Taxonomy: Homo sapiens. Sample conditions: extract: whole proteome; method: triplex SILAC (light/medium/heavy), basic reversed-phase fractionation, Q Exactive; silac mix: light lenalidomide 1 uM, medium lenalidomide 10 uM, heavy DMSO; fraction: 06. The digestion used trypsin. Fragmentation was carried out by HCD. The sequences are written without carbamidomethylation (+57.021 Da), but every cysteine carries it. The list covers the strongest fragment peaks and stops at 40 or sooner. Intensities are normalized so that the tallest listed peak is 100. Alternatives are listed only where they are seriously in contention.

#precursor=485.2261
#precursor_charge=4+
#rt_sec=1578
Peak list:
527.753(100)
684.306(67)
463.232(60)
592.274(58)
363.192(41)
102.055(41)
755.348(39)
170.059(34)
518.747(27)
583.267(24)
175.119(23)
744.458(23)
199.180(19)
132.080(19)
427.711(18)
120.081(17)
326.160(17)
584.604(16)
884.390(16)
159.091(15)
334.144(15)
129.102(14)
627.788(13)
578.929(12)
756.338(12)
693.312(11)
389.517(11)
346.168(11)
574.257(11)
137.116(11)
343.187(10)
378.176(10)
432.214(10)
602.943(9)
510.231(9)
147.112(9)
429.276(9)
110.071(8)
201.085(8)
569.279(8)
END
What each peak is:
y1	175.119
y4	432.214
y6^2+	363.192
y7^2+	427.711
y8^2+	463.232
y9^2+	527.753
y10^2+	592.274
y11^2+	627.788
y15^3+	584.604
b2	343.187
b4	569.279
b5	684.306
b6	755.348
b6^2+	378.176
b7	884.390
y9-18^2+	518.747
y10-18^2+	583.267
b2-17	326.160
b5-17^2+	334.144
AE internal	201.085
imm E	102.055
imm H	110.071
imm W	159.091
Best hit: WRPEDAEEAEHRGAER, probability 99%
Modifications: none
Calculated mass: 1936.8776 Da
Bond coverage: 11 of 15
Protein match: Histone RNA hairpin-binding protein (SLBP, Q14493)
Measured neutral mass: 1936.875 Da